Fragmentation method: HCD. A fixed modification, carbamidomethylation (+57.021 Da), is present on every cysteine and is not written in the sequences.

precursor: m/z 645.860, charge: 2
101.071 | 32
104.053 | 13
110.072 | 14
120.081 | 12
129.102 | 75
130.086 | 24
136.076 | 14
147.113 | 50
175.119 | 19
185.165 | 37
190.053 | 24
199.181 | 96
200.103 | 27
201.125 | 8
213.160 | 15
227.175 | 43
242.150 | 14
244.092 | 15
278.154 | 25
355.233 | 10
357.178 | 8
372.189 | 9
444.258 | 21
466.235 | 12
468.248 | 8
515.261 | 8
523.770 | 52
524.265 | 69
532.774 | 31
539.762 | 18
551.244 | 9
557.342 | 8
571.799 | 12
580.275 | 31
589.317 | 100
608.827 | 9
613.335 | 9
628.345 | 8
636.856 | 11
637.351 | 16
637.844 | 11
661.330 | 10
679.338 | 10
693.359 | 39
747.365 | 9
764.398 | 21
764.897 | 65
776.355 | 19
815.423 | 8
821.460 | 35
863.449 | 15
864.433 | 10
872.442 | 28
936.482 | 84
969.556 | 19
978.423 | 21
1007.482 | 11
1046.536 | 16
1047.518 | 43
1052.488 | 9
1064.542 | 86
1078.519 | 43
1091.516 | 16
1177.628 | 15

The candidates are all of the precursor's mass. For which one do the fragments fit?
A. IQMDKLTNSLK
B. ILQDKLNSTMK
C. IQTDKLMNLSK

Choice B (ILQDKLNSTMK). b and y ions that find a matching peak: 4 for A, 13 for B and 4 for C.

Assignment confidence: secure
Peak labels:
immonium Q: 101.071
immonium M: 104.053
y1-H2O: 129.102
y1-NH3: 130.086
y1: 147.113
a2: 199.181
b2: 227.175
LQ internal: 242.150
QD internal: 244.092
y2: 278.154
b3: 355.233
LQD internal: 357.178
QDK internal: 372.189
y4: 466.235
y9-H2O^2+: 523.770
y9-NH3^2+: 524.265
y9^2+: 532.774
y5: 580.275
y10^2+: 589.317
precursor-H2O^2+: 636.856
precursor-NH3^2+: 637.351
y6: 693.359
y7: 821.460
y8: 936.482
y9-H2O: 1046.536
y9-NH3: 1047.518
y9: 1064.542
y10: 1177.628